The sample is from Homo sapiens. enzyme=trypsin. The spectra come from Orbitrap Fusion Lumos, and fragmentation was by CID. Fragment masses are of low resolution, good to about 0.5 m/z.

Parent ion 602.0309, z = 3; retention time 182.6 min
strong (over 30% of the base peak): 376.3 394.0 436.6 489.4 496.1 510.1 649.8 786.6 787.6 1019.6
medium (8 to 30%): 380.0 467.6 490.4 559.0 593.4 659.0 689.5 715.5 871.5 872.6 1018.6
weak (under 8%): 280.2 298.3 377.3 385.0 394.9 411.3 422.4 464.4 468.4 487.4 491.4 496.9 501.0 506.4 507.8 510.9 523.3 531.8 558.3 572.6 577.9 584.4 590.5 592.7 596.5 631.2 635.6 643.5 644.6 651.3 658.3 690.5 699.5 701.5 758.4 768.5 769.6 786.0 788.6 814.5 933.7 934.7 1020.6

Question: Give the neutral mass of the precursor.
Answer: 1803.071 Da, found by subtracting 1.00728 from the m/z and multiplying the difference by 3.

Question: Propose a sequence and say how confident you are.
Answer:
* (tmt)-YIHDLFPSLIK(tmt) (almost certain, 99%)

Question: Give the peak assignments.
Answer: 376.3 = y1; 489.4 = y2; 689.5 = y4; 786.6 = y5; 394.0 = y5 2+; 933.7 = y6; 467.6 = y6 2+; 649.8 = y9 2+; 506.4 = b2; 643.5 = b3; 758.4 = b4; 380.0 = b4 2+; 871.5 = b5; 436.6 = b5 2+; 1018.6 = b6; 510.1 = b6 2+; 558.3 = b7 2+; 658.3 = b9 2+; 768.5 = y5-H2O; 377.3 = y1 isotope; 490.4 = y2 isotope